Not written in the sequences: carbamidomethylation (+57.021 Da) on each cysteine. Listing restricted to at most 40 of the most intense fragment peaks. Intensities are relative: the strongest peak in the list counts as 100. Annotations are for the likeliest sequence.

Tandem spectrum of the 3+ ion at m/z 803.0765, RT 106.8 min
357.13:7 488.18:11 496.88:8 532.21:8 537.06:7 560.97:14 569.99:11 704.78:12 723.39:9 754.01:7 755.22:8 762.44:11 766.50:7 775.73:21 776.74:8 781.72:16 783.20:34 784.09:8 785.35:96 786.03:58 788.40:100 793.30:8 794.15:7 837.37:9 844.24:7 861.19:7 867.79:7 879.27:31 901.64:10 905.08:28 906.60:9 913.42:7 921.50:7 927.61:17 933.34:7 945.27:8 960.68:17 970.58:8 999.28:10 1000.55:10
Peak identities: 960.68: y18++, 488.18: b4, 913.42: b9, 970.58: b10 +G, 704.78: b14++, 879.27: b17++ +YSV, 788.40: y14-H2O++, 357.13: b3-H2O, 999.28: b19-H2O++ or y8
Possible sequences:
  CTLIPGDGVGPELVYSVQEVFK (0.60)
Neutral mass: 2406.208 Da

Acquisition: Sample: Pieris rapae rapae. The sample: health: wild-caught adult male. Digestion protease: trypsin. Instrument = Orbitrap Fusion Lumos; fragmentation = CID. Expect fragment mass errors of up to 0.5 m/z.